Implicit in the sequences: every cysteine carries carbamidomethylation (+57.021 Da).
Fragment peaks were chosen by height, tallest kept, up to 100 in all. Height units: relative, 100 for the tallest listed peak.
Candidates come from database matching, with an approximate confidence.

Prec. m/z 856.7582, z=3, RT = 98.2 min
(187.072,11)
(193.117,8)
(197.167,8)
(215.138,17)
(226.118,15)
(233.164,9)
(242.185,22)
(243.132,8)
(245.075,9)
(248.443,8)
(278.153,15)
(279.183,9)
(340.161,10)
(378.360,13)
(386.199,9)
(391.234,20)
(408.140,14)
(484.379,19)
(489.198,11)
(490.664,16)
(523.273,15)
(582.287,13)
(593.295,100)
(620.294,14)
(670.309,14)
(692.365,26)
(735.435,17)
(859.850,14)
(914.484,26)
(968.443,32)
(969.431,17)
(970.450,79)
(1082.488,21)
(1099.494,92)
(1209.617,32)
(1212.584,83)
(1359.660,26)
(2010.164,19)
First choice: IKPQNIENSNAFLEDYVSDLMK, probability 90%
Chemical formula: C113H178N28O38S | Calculated mass: 2567.2578 Da | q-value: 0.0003 | Observed mass: 2567.253 Da
Peak assignments: 215.138 is int(IE-CO), 226.118 is int(PQ), 242.185 is b2, 243.132 is int(IE), 245.075 is int(ED), 278.153 is y2, 340.161 is int(PQN), 391.234 is y3, 408.140 is int(EDY), 582.287 is int(PQNIE), 593.295 is y5, 692.365 is y6, 970.450 is y8, 1099.494 is y9, 1209.617 is b11, 1212.584 is y10, 1359.660 is y11

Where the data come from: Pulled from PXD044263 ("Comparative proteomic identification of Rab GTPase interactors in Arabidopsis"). Sample source (organism): Arabidopsis thaliana. Sample conditions: strain: Col-0; material: roots; treatment: naphthyl acetic acid; dose: 5 µM; time: 3 days after treatment (17 days growth); medium: 0.3x Murashige and Skoog, 1% sucrose, liquid; extract: anti-GFP co-immunoprecipitation of crosslinked microsomes. Cleaved with trypsin. Note that the instrument was Q Exactive.